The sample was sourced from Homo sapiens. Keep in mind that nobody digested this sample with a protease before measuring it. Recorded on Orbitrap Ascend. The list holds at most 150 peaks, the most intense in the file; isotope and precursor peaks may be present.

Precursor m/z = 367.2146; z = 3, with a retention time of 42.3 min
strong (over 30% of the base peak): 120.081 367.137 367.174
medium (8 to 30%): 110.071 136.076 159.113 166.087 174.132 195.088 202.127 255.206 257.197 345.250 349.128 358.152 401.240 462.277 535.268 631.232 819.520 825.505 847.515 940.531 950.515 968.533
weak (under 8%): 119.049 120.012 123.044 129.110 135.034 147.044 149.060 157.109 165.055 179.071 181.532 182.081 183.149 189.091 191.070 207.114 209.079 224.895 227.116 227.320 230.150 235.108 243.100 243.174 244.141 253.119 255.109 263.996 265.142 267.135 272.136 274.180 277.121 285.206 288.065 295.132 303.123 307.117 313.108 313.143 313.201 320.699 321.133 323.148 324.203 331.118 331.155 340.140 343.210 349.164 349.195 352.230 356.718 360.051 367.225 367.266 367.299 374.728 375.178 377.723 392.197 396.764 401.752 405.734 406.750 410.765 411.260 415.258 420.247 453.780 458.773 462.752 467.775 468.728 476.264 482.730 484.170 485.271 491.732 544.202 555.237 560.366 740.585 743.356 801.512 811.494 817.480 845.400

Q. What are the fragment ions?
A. 166.09 y1; 253.12 y2; 285.21 b2; 560.37 b4; 374.73 b6++; 847.52 b7; 467.78 b8++; 235.11 y2-H2O; 415.26 b7-H2O++; 458.77 b8-H2O++; 819.52 a7; 120.08 F immonium

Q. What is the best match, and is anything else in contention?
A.
1. RKFKTSVSF	0.95

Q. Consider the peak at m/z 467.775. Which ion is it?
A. At m/z 467.775 the ion is b8++, which denotes the first 8 residues (RKFKTSVS), charge 2+.